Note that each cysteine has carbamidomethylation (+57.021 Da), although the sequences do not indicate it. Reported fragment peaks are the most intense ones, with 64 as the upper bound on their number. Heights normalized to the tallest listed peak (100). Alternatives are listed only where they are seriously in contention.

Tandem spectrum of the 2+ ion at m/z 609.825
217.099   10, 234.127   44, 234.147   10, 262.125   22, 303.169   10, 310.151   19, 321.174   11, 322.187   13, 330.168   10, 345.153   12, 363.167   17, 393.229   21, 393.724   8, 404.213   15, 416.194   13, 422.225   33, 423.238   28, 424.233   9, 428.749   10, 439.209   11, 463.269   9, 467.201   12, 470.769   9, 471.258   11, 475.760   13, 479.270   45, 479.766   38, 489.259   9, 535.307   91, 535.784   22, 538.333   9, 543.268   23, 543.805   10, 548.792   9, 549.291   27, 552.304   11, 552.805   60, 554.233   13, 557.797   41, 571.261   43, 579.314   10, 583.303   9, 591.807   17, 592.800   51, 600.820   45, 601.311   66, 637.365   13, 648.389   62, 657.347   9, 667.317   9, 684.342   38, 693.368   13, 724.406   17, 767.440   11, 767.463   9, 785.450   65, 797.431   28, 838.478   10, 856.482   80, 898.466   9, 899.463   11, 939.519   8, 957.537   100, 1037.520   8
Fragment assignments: 957.537 (y9); 535.307 (y5); 856.482 (y8); 601.311 (prec-NH3 2+); 785.450 (y7); 648.389 (y6); 552.805 (y10 2+); 479.270 (y9 2+); 600.820 (prec-H2O 2+); 234.127 (a2); 571.261 (b5); 684.342 (b6); 422.225 (y4); 797.431 (b7); 543.268 (a5); 393.229 (y7 2+); 310.151 (int. TAH); 363.167 (b3); 404.213 (y4-H2O); 554.233 (b5-NH3); 322.187 (int. AHI); 416.194 (b4-H2O); 345.153 (b3-H2O); 767.440 (y7-H2O); 321.174 (y3); 428.749 (y8 2+); 543.805 (y10-H2O 2+); 234.147 (y2); 303.169 (y3-H2O); 838.478 (y8-H2O); 898.466 (b8); 667.317 (b6-NH3); 939.519 (y9-H2O)
Top candidate: NFTAHIITSSK
Probability: 99%
Alternatives: nothing close
Modified residues: none
Formula: C54H87N15O17
Matched intensity: 68%
Order taken from the database: S10-K11

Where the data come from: Source species: Flavobacterium sp. F52. Sample conditions: strain: DSM2064 (UW101); material: whole cells; medium: minimal A medium with xyloglucan. Proteins were proteolysed with trypsin. Mass spectrometer used: Orbitrap Fusion.